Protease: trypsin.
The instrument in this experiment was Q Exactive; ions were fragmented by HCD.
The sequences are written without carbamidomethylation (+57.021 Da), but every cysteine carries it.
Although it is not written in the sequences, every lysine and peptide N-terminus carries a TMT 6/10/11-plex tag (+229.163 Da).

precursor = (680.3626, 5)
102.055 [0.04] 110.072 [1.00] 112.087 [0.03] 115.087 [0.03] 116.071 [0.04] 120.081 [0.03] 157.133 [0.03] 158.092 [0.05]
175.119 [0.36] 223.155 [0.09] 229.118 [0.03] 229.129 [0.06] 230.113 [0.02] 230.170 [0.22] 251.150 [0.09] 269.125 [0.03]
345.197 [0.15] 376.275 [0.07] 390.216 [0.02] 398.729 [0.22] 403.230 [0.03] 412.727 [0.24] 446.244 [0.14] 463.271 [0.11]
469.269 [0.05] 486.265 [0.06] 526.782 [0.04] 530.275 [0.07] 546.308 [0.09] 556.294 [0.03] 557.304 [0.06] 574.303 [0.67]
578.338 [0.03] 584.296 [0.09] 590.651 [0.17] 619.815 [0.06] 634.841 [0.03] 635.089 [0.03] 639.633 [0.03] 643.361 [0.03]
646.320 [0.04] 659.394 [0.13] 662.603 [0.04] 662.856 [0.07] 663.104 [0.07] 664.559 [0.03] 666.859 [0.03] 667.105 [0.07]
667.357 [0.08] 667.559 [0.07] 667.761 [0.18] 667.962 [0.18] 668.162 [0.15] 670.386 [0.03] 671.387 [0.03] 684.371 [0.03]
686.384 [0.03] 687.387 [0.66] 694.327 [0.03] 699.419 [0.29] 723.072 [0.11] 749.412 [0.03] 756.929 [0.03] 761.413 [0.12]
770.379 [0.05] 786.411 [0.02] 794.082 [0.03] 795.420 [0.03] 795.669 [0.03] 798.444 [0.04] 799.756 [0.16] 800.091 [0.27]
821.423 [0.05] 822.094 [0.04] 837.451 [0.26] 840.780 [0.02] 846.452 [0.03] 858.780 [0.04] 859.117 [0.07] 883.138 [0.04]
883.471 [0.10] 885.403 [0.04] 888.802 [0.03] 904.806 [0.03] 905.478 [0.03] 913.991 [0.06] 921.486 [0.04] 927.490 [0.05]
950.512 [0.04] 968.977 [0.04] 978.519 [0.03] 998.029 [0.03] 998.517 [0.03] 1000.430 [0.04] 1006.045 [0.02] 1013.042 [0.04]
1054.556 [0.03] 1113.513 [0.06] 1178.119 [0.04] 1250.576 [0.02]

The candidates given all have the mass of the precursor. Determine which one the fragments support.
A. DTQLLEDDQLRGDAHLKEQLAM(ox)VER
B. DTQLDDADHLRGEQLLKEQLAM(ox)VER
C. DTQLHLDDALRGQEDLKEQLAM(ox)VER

C (DTQLHLDDALRGQEDLKEQLAM(ox)VER). Matches (b and y ions) = 11 for A, 9 for B and 15 for C.

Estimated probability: 99%
What each peak is: 110.072 Imm-H; 574.303 b3; 687.387 b4; 175.119 y1; 412.727 b5²⁺; 230.170 cleaved tag; 667.761 precursor-CH4SO⁵⁺ M+1; 667.962 precursor-CH4SO⁵⁺ M+2; 345.197 b1; 668.162 precursor-CH4SO⁵⁺ M+3; 446.244 b2; 659.394 a4; 251.150 int. LH; 584.296 b8²⁺; 223.155 int. LH-CO; 546.308 a3; 667.357 b10-H2O²⁺; 667.559 precursor-CH4SO⁵⁺; 859.117 y20³⁺ M+1; 619.815 b9²⁺; 557.304 y5-CH4SO; 486.265 y4-CH4SO; 927.490 y8-CH4SO; 469.269 b6²⁺; 158.092 y1-NH3; 968.977 b15²⁺; 102.055 Imm-E; 858.780 y20³⁺; 798.444 y7-CH4SO; 646.320 b15³⁺; 526.782 b7²⁺; 556.294 b3-H2O; 403.230 y3; 670.386 y6-CH4SO; 888.802 b19³⁺; 112.087 Imm-R-NH3; 229.118 int. LD; 230.113 int. TQ